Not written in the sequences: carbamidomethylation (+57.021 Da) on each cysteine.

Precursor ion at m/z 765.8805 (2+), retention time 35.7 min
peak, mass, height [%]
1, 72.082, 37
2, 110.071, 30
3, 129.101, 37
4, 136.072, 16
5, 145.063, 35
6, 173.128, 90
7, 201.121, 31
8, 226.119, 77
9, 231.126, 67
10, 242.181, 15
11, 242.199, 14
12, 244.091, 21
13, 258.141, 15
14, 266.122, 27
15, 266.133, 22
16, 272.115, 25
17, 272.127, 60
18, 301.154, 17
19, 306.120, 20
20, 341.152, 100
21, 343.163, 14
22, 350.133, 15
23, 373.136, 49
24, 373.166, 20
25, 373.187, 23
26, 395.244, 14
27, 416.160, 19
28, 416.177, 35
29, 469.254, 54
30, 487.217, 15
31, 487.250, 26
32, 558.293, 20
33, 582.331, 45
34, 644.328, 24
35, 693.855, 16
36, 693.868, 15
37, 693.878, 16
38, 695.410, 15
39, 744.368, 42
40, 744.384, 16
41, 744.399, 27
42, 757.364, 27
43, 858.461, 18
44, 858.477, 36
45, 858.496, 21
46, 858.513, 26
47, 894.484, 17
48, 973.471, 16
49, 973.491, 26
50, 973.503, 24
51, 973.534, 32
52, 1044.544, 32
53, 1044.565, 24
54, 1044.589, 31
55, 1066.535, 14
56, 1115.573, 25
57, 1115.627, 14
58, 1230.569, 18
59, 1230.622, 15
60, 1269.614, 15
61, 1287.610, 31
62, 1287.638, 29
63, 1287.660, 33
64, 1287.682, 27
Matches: {"(+43.01)-TVGDAADYILKHQG": "90%"}
PTMs: carbamylation on the N-terminus | Chemical formula: C66H103N19O23 | Monoisotopic mass: 1529.7474 Da | Error: -0.6 ppm | Explained intensity: 48% | Bonds covered: 11 of 13 | Taxon: Streptomyces globisporus | Measured neutral mass: 1529.746 Da | Residues whose order the peaks leave open: H12-G14
Ion assignments:
72.08: immonium V
110.07: immonium H
145.06: b(1)
226.12: b(2)-H2O
244.09: internal GDA
266.12: internal HQ
301.15: b(3)
341.15: y(3)
343.16: internal VGDA
350.13: internal ADY
373.14: internal DAAD
416.18: b(4)
469.25: y(4)
487.22: b(5)
487.25: y(8)++
558.29: y(10)++
582.33: y(5)
644.33: y(12)++
693.86: y(13)++
695.41: y(6)
757.36: precursor-NH3++
858.48: y(7)
973.50: y(8)
1044.54: y(9)
1115.57: y(10)
1230.62: y(11)
1269.61: y(12)-H2O
1287.64: y(12)

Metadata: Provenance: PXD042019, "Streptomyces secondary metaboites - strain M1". The sample comes from Streptomyces globisporus. Conditions of this sample: strain: M1 (rhizosphere isolate); material: mycelium (intracellular proteins); time: 3 days; extract: tryptic/Lys-C peptides of TCA-precipitated protein. The protease used was trypsin. The experiment used TripleTOF 5600 as its mass spectrometer.